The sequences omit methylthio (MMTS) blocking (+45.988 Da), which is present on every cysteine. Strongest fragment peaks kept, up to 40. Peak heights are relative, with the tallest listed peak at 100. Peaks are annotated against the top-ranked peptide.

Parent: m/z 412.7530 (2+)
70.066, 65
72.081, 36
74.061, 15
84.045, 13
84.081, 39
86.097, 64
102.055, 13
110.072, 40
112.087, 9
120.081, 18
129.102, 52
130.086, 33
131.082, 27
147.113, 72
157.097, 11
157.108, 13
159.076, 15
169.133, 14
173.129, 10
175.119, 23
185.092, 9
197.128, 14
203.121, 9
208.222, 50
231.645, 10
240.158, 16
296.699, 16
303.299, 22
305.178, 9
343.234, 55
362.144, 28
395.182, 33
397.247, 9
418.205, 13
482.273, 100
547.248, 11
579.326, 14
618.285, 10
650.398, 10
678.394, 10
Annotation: 147.113: y1, 343.234: y3, 482.273: b4, 579.326: b5, 678.394: b6, 129.102: y1-H2O, 130.086: y1-NH3, 650.398: a6, 169.133: int PV-CO, 197.128: int PV, 70.066: imm. P, 72.081: imm. V, 84.081: imm. K-NH3, 86.097: imm. L/I, 112.087: imm. R-NH3
Sequences that fit: {"RPLDPVK": "70%"}

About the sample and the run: The sample is from Mus musculus. Sample conditions: strain: TSGFP trophoblast stem cell line; material: trophoblast stem cells; genotype: Tbl1x-3xFlag overexpression; treatment: PD0325901; dose: 3 µM; extract: anti-FLAG co-immunoprecipitation of nuclear extract, on-bead digest; method: Q Exactive HF. Protein digestion was performed with trypsin. Fragmentation: HCD.